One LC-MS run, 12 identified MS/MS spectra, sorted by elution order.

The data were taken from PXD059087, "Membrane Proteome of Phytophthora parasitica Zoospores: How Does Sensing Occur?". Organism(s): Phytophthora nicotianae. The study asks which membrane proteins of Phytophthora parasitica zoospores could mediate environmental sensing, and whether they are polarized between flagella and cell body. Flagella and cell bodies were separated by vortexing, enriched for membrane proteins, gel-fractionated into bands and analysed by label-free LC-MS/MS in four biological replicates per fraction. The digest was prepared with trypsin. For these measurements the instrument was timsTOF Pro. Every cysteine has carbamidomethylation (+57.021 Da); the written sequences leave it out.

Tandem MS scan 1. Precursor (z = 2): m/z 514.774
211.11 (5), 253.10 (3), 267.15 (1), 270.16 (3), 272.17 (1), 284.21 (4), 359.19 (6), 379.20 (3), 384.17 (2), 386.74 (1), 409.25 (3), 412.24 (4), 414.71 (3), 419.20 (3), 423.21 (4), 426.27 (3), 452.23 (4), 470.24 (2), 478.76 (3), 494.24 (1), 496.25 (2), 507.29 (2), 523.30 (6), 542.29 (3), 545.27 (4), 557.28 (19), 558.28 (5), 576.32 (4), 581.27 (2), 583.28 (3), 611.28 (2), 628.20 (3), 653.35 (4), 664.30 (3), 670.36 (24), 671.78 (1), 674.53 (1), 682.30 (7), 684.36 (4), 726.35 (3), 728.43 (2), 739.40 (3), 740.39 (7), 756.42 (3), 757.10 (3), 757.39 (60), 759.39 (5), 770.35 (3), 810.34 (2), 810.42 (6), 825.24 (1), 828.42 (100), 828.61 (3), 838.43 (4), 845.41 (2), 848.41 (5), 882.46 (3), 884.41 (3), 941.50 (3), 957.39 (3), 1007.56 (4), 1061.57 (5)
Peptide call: SLASLSADHK
Probability: 0.99
Next best: none in contention
Modifications: none
Matched intensity: 61%
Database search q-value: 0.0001
Residues whose order the peaks leave open: A7-K10
Fragment ions:
- 253.10: internal DH
- 267.15: y2-NH3
- 272.17: b3
- 359.19: b4
- 379.20: y7 2+
- 414.71: y8 2+
- 452.23: y4-H2O
- 470.24: y4
- 557.28: y5
- 670.36: y6
- 757.39: y7
- 810.42: y8-H2O
- 828.42: y8
- 941.50: y9

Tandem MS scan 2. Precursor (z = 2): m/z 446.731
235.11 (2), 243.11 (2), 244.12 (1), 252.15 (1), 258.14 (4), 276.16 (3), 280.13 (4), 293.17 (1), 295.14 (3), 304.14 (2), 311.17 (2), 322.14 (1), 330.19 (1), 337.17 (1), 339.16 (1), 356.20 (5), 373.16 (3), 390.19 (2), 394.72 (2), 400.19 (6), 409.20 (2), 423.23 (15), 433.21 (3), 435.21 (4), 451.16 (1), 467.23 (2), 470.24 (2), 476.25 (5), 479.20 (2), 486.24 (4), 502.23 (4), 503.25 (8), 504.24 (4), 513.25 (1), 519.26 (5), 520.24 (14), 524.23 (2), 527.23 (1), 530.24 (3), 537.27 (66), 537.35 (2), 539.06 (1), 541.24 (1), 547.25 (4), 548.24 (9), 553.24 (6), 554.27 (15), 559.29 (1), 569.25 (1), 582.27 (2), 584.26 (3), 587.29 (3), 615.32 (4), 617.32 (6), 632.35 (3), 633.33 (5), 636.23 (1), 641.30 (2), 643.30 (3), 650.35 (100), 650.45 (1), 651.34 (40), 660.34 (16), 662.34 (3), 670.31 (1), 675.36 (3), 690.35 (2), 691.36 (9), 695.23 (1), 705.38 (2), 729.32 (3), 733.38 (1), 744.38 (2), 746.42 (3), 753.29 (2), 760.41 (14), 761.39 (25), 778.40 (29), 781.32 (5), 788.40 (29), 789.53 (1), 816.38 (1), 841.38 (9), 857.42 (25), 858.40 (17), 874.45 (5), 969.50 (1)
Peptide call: NQINFEK
Probability: 0.99
Next best: none in contention
Modifications: none
Matched intensity: 49%
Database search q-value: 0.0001
Protein: ATP synthase F0 subunit 8 (atp8, A0A222AK33)
Location: 54-60
Residues whose order the peaks leave open: E6-K7
Fragment ions:
- 243.11: b2
- 258.14: y2-H2O
- 276.16: y2
- 339.16: b3-NH3
- 356.20: b3
- 423.23: y3
- 470.24: b4
- 519.26: y4-H2O
- 520.24: y4-NH3
- 537.27: y4
- 617.32: b5
- 632.35: y5-H2O
- 633.33: y5-NH3
- 650.35: y5
- 729.32: b6-NH3
- 760.41: y6-H2O
- 761.39: y6-NH3
- 778.40: y6

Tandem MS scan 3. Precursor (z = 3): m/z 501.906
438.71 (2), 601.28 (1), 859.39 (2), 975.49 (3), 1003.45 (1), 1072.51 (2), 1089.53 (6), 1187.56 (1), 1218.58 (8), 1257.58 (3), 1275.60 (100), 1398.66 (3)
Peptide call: DLGENVSREEAER
Probability: 0.90
Next best: none in contention
Modifications: none
Matched intensity: 96%
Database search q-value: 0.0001
Residues whose order the peaks leave open: D1-L2, S7-R13
Fragment ions:
- 438.71: y7 2+
- 601.28: y10-NH3 2+
- 859.39: y7-NH3
- 975.49: y8
- 1072.51: y9-NH3
- 1089.53: y9
- 1218.58: y10
- 1257.58: y11-H2O
- 1275.60: y11

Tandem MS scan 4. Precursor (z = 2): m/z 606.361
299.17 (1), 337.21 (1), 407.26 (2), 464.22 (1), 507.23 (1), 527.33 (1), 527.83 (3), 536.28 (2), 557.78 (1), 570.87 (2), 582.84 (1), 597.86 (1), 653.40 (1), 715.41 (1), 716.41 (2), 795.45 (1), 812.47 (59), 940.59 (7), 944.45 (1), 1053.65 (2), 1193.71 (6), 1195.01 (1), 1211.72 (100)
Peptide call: ASLKPEAQVIR
Probability: 0.90
Next best: none in contention
Modifications: none
Matched intensity: 83%
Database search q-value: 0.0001
Residues whose order the peaks leave open: A1-S2, L3-K4, E6-R11
Fragment ions:
- 299.17: internal AQV
- 527.33: y9 2+
- 715.41: y6
- 795.45: y7-NH3
- 812.47: y7
- 1053.65: y9
- 1211.72: parent

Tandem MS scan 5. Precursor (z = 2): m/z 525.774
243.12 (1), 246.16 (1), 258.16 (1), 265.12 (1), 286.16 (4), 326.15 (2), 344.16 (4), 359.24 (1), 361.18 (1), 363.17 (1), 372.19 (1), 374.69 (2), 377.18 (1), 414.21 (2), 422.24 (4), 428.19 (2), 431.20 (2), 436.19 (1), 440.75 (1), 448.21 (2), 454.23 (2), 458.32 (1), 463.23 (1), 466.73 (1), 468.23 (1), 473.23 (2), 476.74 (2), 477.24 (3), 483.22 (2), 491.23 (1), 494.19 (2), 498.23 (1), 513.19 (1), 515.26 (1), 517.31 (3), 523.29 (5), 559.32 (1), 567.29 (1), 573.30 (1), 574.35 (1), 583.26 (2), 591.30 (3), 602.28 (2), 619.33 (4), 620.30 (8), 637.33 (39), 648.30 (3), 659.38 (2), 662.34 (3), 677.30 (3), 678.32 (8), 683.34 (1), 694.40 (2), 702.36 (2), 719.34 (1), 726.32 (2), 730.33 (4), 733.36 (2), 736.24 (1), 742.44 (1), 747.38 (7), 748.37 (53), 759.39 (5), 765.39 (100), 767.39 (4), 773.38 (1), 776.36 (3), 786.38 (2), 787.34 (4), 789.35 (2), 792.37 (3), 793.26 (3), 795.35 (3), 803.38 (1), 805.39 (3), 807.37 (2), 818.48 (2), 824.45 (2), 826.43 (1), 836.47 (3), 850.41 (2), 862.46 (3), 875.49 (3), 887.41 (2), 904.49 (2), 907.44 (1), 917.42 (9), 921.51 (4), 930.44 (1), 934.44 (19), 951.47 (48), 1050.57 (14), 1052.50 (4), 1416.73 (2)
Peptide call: VWQNTFQK
Probability: 0.99
Next best: none in contention
Modifications: none
Matched intensity: 63%
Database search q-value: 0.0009
Residues whose order the peaks leave open: Q7-K8
Fragment ions:
- 258.16: a2
- 286.16: b2
- 363.17: internal NTF
- 374.69: y6-NH3 2+
- 377.18: internal TFQ
- 414.21: b3
- 422.24: y3
- 523.29: y4
- 620.30: y5-NH3
- 637.33: y5
- 747.38: y6-H2O
- 748.37: y6-NH3
- 765.39: y6
- 776.36: b6
- 887.41: b7-NH3
- 934.44: y7-NH3
- 951.47: y7

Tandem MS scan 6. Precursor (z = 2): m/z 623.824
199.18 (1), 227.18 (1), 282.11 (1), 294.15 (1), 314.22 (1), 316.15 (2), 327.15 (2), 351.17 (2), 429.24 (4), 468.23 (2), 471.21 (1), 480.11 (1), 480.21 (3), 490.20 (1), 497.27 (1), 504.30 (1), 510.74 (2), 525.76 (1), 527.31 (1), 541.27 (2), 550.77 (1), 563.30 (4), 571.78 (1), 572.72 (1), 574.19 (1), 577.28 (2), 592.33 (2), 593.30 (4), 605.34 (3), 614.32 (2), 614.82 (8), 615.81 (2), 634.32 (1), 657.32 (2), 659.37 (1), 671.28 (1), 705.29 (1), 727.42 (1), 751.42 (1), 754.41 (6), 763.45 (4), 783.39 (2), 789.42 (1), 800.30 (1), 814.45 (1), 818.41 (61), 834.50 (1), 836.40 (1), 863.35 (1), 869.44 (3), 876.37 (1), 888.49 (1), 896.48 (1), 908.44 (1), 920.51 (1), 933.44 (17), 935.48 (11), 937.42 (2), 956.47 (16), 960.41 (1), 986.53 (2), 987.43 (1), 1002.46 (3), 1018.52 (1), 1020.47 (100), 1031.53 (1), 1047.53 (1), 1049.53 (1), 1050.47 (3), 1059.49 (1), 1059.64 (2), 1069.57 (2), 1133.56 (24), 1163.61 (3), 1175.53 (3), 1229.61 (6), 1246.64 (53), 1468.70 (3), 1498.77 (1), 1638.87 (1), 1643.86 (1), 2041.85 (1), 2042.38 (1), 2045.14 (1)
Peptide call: IISDPQLEGM[Oxidation]K
Probability: 0.99
Next best: none in contention
Modifications: oxidation on M10
Matched intensity: 75%
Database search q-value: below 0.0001
Residues whose order the peaks leave open: P5-Q6, M10-K11
Fragment ions:
- 199.18: a2
- 227.18: b2
- 294.15: y2
- 351.17: y3
- 429.24: b4
- 480.21: y4
- 510.74: y9 2+
- 593.30: y5
- 614.82: parent-H2O 2+
- 754.41: y7-CH4SO
- 818.41: y7
- 869.44: y8-CH4SO
- 896.48: b8
- 933.44: y8
- 935.48: b9-H2O
- 956.47: y9-CH4SO
- 1002.46: y9-H2O
- 1020.47: y9
- 1133.56: y10
- 1246.64: parent

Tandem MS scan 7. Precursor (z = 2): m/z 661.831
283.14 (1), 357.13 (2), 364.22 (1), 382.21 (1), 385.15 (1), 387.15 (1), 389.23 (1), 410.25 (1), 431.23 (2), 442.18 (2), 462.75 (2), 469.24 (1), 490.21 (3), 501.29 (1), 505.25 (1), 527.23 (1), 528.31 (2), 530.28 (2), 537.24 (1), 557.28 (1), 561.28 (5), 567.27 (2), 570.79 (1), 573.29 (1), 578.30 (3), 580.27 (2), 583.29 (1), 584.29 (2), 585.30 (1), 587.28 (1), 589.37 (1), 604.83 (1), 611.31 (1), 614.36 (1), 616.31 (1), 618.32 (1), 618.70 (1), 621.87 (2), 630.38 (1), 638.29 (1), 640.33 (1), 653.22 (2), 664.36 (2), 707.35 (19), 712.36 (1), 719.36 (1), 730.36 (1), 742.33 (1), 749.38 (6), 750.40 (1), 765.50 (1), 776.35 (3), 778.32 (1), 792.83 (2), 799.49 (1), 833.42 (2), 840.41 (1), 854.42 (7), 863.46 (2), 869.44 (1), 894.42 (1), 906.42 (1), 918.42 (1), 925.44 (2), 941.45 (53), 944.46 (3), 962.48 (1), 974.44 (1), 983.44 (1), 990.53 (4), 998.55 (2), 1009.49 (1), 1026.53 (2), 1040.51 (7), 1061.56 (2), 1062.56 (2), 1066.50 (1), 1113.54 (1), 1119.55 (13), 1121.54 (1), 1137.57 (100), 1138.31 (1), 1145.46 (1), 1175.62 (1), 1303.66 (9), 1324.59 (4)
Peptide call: GQPVSFFGNGNAK
Probability: 0.90
Next best: none in contention
Modifications: none
Matched intensity: 61%
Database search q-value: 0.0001
Residues whose order the peaks leave open: G1-Q2, F7-K13
Fragment ions:
- 283.14: b3
- 382.21: b4
- 469.24: b5
- 578.30: internal PVSFF
- 616.31: b6
- 707.35: y7
- 854.42: y8
- 941.45: y9
- 974.44: b10-NH3
- 1040.51: y10
- 1119.55: y11-H2O
- 1137.57: y11

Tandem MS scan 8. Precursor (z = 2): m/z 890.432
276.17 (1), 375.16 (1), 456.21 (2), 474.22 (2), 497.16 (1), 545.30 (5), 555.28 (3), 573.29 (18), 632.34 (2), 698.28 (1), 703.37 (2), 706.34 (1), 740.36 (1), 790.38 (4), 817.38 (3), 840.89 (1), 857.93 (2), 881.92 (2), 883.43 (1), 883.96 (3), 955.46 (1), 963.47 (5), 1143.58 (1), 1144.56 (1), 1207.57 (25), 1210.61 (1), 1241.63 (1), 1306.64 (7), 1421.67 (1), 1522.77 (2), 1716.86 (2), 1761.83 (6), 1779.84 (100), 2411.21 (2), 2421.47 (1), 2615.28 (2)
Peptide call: VTGTDVPM[Oxidation]PYAENLEK
Probability: 0.90
Next best: none in contention
Modifications: oxidation on M8
Matched intensity: 84%
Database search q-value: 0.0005
Protein: Pyruvate dehydrogenase E1 component subunit beta (AM587_10011938, W2HYE5)
Location: 323-338
Residues whose order the peaks leave open: G3-T4, P7-M8, P9-Y10, A11-K16
Fragment ions:
- 456.21: b5-H2O
- 474.22: b5
- 545.30: a6
- 555.28: b6-H2O
- 573.29: b6
- 703.37: y6
- 790.38: y14 2+
- 817.38: b8
- 840.89: y15 2+
- 881.92: parent-NH3 2+
- 963.47: y8
- 1143.58: y10-CH4SO
- 1207.57: y10
- 1306.64: y11
- 1421.67: y12
- 1779.84: parent

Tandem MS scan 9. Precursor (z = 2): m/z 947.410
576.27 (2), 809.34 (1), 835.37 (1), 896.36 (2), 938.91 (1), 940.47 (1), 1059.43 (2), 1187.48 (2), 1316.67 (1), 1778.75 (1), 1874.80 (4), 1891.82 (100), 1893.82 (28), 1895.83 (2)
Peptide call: FEDLAMQYSDCNSGTR
Probability: 0.90
Next best: none in contention
Modifications: only the fixed ones
Matched intensity: 7%
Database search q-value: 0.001
Residues whose order the peaks leave open: F1-E2, D3-A5, S9-R16
Fragment ions:
- 576.27: b5
- 809.34: y14 2+
- 835.37: b7
- 896.36: y8
- 1059.43: y9
- 1187.48: y10

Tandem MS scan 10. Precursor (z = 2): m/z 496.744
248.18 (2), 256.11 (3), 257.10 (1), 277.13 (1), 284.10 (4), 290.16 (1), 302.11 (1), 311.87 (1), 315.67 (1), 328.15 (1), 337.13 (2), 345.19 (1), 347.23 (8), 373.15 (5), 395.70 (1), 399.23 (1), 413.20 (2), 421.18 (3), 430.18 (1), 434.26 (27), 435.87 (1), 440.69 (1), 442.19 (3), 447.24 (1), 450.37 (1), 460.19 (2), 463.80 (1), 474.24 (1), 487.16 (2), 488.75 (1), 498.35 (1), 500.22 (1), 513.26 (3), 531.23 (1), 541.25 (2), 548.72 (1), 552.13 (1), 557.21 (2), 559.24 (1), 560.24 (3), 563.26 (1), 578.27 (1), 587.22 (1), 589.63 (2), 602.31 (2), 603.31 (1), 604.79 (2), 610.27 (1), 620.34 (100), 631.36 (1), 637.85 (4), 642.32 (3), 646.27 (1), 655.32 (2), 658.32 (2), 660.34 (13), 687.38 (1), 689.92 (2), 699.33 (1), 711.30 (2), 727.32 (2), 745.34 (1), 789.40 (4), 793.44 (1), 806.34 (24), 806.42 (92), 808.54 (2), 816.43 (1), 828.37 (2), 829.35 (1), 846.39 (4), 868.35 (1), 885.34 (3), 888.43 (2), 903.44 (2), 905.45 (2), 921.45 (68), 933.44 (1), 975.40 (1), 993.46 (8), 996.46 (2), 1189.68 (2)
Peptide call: ADWWSVTK
Probability: 0.99
Next best: none in contention
Modifications: none
Matched intensity: 68%
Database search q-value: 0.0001
Residues whose order the peaks leave open: none
Fragment ions:
- 347.23: y3
- 373.15: b3
- 434.26: y4
- 474.24: internal WSVT
- 559.24: b4
- 603.31: y5-NH3
- 620.34: y5
- 646.27: b5
- 727.32: b6-H2O
- 745.34: b6
- 789.40: y6-NH3
- 806.42: y6
- 828.37: b7-H2O
- 846.39: b7
- 903.44: y7-H2O
- 921.45: y7

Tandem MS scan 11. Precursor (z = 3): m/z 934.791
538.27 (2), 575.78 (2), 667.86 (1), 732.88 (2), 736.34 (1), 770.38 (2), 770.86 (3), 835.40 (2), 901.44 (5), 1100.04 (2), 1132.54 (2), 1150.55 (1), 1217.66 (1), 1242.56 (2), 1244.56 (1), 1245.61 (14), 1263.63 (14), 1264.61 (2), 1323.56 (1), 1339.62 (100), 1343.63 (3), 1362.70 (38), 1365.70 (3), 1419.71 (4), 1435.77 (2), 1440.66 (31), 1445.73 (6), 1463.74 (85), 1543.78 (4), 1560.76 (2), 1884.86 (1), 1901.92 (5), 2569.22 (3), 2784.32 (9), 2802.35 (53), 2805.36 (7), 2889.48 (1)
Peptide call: DSVVHAPEDVTLVTPPDEPAEQGNASK
Probability: 0.90
Next best: none in contention
Modifications: none
Matched intensity: 89%
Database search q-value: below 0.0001
Residues whose order the peaks leave open: D1-H5, A6-E8, D9-T11, P16-E18, P19-E21, Q22-A25, S26-K27
Fragment ions:
- 538.27: b5
- 575.78: b11 2+
- 770.38: y15 2+
- 835.40: b8
- 901.44: y9
- 1100.04: b21 2+
- 1132.54: b11-H2O
- 1150.55: b11
- 1242.56: y12
- 1245.61: b12-H2O
- 1263.63: b12
- 1339.62: y13
- 1362.70: b13
- 1440.66: y14
- 1445.73: b14-H2O
- 1463.74: b14
- 1560.76: b15
- 1901.92: b18
- 2569.22: b25
- 2802.35: parent

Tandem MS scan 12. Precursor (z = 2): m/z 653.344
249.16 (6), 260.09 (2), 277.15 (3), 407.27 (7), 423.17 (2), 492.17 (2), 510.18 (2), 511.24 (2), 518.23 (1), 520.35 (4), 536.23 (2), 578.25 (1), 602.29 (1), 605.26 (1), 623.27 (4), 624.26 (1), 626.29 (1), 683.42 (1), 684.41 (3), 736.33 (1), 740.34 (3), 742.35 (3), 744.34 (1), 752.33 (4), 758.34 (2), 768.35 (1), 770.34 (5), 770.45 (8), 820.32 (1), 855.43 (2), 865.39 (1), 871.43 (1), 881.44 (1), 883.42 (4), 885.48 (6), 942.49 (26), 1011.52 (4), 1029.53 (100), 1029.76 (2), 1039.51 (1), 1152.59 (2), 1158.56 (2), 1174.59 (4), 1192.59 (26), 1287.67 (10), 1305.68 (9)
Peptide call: LYSGDSYIFLK
Probability: 0.99
Next best: none in contention
Modifications: none
Matched intensity: 76%
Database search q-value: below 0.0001
Residues whose order the peaks leave open: F9-K11
Fragment ions:
- 249.16: a2
- 260.09: internal SGD
- 277.15: b2
- 407.27: y3
- 520.35: y4
- 605.26: b6-H2O
- 623.27: b6
- 683.42: y5
- 770.45: y6
- 885.48: y7
- 942.49: y8
- 1011.52: y9-H2O
- 1029.53: y9
- 1174.59: y10-H2O
- 1192.59: y10
- 1305.68: parent